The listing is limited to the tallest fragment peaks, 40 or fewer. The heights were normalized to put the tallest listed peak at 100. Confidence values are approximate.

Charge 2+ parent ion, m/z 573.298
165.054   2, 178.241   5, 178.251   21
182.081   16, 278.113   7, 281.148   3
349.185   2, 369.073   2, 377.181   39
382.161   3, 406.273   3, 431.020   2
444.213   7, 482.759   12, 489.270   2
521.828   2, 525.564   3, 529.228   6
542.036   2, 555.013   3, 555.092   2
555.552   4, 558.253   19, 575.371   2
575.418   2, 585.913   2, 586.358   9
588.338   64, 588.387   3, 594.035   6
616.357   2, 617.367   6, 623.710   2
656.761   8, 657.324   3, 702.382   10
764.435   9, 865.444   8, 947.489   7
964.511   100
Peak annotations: 182.081 y(1) +Y, 281.148 y(2) +V, 444.213 y(3) +Y, 558.253 y(4) +N, 657.324 y(5) +V, 489.270 b(4), 588.338 b(5) +V, 702.382 b(6) +N, 865.444 b(7) +Y, 964.511 b(8) +V, 947.489 b(8)-NH3, 278.113 internal NY, 377.181 internal VNY
Assignment: FLDLVNYVY
Match probability: 0.99
Calculated mass: 1144.5805 Da | Explained intensity: 69% | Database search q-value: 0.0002 | Protein's organism: Homo sapiens | Observed mass: 1144.581 Da | Order not shown by the fragments: F1-L4

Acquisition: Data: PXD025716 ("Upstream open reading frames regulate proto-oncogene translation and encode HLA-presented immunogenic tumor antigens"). Source organism: Homo sapiens. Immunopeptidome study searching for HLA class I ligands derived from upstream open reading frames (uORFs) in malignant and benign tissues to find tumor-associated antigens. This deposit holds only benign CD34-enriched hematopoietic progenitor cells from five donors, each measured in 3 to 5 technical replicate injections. Recorded for this sample: material: CD34-enriched hematopoietic progenitor cells from mobilized blood; clinical group: benign (no hematological malignancy); extract: HLA class I peptides (W6/32 immunoaffinity); method: nano-LC-MS/MS, Orbitrap Fusion Lumos, CID, positive. No protease digestion was performed before the peptides were measured. MS/MS fragmentation: CID.